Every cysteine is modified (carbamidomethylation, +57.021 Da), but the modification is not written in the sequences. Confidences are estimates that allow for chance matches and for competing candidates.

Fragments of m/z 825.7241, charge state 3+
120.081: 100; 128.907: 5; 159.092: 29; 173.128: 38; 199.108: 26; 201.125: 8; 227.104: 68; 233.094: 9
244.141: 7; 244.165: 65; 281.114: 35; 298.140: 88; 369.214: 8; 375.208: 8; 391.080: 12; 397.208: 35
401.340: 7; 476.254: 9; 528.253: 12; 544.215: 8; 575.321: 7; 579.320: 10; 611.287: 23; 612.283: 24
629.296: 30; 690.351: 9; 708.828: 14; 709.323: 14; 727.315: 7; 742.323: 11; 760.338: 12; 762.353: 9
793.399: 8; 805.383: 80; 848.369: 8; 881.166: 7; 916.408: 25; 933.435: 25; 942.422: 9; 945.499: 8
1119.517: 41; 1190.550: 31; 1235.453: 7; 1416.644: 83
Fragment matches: {"244.165": "y2+ +PK", "375.208": "y3+ +M", "476.254": "y4+ +T", "575.321": "y5+ +V", "690.351": "y6+ +D", "805.383": "y7+ +N(+0.98)", "933.435": "y8+ +Q", "1119.517": "y9+ +W", "1190.550": "y10+ +A", "1416.644": "y12+ +PE", "708.828": "y12++", "201.125": "b2+ +SL", "916.408": "y8-NH3+", "579.320": "b6-H2O+", "173.128": "a2+", "199.108": "int(PE-CO)", "227.104": "int(PE)", "233.094": "int(MT)", "298.140": "int(PEA)", "397.208": "int(PEAV)", "528.253": "int(PEAVM)", "612.283": "int(PEAWQ)", "629.296": "int(PEAVMT)", "159.092": "Imm-W", "709.323": "y12++ M+1"}
Plausible peptides:
1. SLPEAVMTMVPEAWQN(+0.98)DVTMPK (0.95)
Modified residues: deamidation on N16; Molecular formula: C108H171N25O35S3; Monoisotopic mass: 2474.1532 Da; Precursor error: -1.1 ppm; Matched intensity: 73%; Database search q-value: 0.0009; Measured neutral mass: 2474.150 Da; Stretches of unproven order: S1-L2, P3-V10, P11-E12, P21-K22

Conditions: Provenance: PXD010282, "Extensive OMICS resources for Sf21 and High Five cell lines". Organisms in this study: Spodoptera frugiperda and Trichoplusia ni. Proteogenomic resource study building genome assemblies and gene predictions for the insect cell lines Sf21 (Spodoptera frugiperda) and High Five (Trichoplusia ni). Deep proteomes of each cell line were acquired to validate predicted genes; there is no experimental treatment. The sample: strain: High Five; material: cells; extract: tryptic peptides, high pH reversed-phase prefractionated; method: MaxQuant Andromeda peak list, HCD FTMS. The protease here was trypsin. Peaks come from MaxQuant's processed lists, in which most multiply charged fragments are given as 1+.